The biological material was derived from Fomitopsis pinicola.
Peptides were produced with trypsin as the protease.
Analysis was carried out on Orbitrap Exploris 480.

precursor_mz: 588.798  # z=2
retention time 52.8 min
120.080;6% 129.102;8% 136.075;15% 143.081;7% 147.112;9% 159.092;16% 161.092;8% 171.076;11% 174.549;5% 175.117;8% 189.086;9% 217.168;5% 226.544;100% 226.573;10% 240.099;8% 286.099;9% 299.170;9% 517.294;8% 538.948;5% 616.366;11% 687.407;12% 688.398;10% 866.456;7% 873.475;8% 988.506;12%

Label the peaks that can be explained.
147.112 y1+ +K, 517.294 y4+ +QLE, 616.366 y5+ +V, 687.407 y6+ +A, 873.475 y7+ +W, 988.506 y8+ +D, 189.086 b2+ +ST, 129.102 y1-H2O+, 171.076 b2-H2O+, 286.099 b3-H2O+, 161.092 a2+, 299.170 AVQ internal, 159.092 Imm-W

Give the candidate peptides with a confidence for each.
{"STDWAVQLEK": 0.99}